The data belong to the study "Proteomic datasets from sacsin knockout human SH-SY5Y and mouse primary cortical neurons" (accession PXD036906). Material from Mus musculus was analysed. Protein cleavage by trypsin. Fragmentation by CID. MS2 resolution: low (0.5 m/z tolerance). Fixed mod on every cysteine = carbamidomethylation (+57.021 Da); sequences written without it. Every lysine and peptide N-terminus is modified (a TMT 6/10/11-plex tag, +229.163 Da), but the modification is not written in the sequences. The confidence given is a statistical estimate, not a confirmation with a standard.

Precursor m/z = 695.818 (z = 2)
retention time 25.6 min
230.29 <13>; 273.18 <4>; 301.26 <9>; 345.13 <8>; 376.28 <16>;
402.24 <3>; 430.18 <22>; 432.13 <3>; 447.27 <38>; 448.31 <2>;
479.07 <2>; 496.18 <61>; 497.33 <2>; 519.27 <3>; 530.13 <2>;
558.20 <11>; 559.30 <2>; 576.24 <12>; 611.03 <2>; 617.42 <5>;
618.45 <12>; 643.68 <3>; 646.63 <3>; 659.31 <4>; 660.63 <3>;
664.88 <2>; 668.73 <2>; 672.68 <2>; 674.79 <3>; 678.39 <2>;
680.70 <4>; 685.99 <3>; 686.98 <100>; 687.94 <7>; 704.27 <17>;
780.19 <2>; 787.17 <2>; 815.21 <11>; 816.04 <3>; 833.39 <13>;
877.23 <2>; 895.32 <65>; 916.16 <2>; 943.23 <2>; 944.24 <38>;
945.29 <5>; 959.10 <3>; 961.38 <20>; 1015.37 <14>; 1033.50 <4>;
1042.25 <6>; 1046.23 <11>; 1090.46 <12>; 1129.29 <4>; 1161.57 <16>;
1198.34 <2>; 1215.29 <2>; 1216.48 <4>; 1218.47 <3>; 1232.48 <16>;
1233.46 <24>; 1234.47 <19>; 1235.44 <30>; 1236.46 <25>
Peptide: DSSSSSDFSSR
Certainty: firm
Observed mass: 1389.621 Da
Peak assignments: 345.13 b1; 432.13 b2; 496.18 y4; 497.33 y4 M+1; 519.27 b3; 686.98 p-H2O++; 877.23 b7-H2O; 895.32 b7; 1042.25 b8; 1046.23 y10; 1129.29 b9; 1216.48 b10